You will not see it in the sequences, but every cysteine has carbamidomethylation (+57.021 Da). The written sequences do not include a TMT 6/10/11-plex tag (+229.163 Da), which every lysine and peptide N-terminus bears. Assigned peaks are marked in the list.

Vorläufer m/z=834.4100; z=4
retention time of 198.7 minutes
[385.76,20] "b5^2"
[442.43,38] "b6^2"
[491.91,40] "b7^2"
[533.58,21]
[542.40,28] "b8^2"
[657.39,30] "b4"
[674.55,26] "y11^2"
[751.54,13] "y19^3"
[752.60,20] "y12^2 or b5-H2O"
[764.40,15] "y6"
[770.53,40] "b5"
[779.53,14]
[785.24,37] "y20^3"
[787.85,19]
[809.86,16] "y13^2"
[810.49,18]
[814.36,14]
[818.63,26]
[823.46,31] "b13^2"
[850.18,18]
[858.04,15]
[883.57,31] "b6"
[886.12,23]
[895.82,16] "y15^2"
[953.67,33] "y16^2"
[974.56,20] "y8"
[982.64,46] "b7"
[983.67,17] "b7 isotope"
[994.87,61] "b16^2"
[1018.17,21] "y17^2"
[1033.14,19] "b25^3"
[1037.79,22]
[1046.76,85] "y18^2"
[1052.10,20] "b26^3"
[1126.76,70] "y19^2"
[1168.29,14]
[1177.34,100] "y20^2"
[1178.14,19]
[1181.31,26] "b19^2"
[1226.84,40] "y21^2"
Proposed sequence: AVQELLVTCGEDTADRPEM(ox)PIFQHIGY
Est. probability: 0.98
Competing matches: -
Modifications: oxidation on M19 | Chemical formula: C143[13C]4H229N36[15N]O47S2 | Calculated mass: 3333.6213 Da | Precursor error: -3.1 ppm | Matched intensity: 81% | Measured neutral mass: 3333.611 Da | Peptide ends: one end was not made by the enzyme | Stretches of unproven order: A1-E4, D15-R16, P17-M19, P20-I21, F22-I25

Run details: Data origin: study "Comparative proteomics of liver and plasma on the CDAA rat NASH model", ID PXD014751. Sample from Rattus norvegicus. Experimental condition: strain: Han Wistar (RjHan:WI); time: 12 weeks on diet; diet: CDAA and CSAA animals mixed in one TMT plex. Protein digestion was performed with trypsin. Tandem mass spectra were obtained on Orbitrap Fusion Lumos by means of CID fragmentation. Fragments were measured at unit resolution, so match them within 0.5 m/z.